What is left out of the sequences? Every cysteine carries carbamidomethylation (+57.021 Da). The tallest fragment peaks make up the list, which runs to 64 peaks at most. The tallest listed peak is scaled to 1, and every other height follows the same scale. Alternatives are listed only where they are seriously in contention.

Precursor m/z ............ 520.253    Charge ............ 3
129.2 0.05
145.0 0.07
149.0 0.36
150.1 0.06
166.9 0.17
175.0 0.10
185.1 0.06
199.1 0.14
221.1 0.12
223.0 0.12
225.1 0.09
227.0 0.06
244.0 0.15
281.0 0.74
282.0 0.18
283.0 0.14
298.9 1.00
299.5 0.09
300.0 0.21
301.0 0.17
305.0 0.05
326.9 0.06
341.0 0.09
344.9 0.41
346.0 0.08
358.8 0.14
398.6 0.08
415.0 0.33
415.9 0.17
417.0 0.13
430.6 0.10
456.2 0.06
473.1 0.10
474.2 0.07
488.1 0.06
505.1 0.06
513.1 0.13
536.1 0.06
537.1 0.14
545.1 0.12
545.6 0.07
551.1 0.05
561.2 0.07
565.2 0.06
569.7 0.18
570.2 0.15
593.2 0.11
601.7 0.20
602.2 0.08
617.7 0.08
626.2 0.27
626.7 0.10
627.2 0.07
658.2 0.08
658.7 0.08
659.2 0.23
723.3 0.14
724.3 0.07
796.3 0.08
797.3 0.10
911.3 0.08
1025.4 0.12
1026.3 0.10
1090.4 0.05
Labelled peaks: y1 +R = 175.0; y4 +NTM[+15.9949] = 537.1; y5 +W = 723.3; y6^2 +H = 430.6; y7^2 +D = 488.1; y8^2 +N = 545.1; y9^2 +L = 601.7; y10^2 +L = 658.7; b2 +SG = 145.0; b3 +V = 244.0; y2-NH3 = 305.0; y8-H2O^2 = 536.1; y5 M+1 = 724.3
Putative peptide: SGVLLNDHWNTM[+15.9949]R, probability 0.90
Modifications: oxidation on M12
Elemental formula: C66H103N21O21S
Calculated mass: 1557.7358 Da
Share of listed intensity explained: 15%
Observed mass: 1557.737 Da
Order not shown by the fragments: S1-G2, N10-M12

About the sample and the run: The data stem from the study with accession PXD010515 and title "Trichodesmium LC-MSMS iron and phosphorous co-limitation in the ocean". The sample material stems from Trichodesmium erythraeum IMS101. Recorded for this sample: strain: IMS101. Cleaved with trypsin. The data come from Orbitrap Fusion. Low-resolution MS/MS; allow 0.5 m/z on fragment masses.